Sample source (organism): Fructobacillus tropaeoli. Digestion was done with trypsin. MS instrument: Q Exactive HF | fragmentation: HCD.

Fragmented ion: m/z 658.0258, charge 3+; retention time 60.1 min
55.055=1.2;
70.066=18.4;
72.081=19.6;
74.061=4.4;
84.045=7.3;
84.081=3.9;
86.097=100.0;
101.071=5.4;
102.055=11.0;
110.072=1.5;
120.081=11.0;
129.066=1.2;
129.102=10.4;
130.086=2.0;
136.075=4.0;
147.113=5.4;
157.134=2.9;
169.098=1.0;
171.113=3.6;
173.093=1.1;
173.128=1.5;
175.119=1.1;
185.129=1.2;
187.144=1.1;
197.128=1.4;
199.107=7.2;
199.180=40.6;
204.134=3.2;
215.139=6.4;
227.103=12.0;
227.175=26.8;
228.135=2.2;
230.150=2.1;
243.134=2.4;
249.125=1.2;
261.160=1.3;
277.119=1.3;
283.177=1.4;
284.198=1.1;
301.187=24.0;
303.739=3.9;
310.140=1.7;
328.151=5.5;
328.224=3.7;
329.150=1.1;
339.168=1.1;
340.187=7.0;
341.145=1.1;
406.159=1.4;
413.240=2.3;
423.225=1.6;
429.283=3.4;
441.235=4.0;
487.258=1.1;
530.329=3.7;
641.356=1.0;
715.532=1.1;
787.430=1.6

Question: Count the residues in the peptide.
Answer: 17 residues.

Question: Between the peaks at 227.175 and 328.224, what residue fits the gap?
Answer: For a gap of 101.049, the match is threonine (T), with residue mass 101.048.

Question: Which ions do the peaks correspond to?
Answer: 147.113 -> y1+ +K, 74.061 -> y1++, 204.134 -> y2+ +G, 301.187 -> y3+ +P, 429.283 -> y4+ +K, 530.329 -> y5+ +T, 787.430 -> y7+ +EQ, 227.175 -> b2+ +LL, 328.224 -> b3+ +T, 129.102 -> y1-H2O+, 130.086 -> y1-NH3+, 283.177 -> y3-H2O+, 641.356 -> y6-NH3+, 199.180 -> a2+, 171.113 -> int(TP-CO), 187.144 -> int(LT-CO), 197.128 -> int(LT-H2O), 199.107 -> int(TP), 215.139 -> int(LT), 227.103 -> int(PE), 230.150 -> int(TK), 243.134 -> int(EI), 249.125 -> int(FE-CO), 261.160 -> int(IF), 277.119 -> int(FE), 310.140 -> int(TPE-H2O), 328.151 -> int(TPE), 340.187 -> int(PEI), 406.159 -> int(FEE), 441.235 -> int(LTPE), 487.258 -> int(PEIF), 70.066 -> Imm-P, 84.045 -> Imm-E-H2O, 84.081 -> Imm-K-NH3, 86.097 -> Imm-L/I, 101.071 -> Imm-Q, 102.055 -> Imm-E, 120.081 -> Imm-F

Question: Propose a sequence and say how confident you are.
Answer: LLTPEIFEELEQTKPGK
Posterior probability: 0.99
Other possibilities: none in contention

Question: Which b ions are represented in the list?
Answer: b2 and b3.

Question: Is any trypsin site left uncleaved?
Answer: No.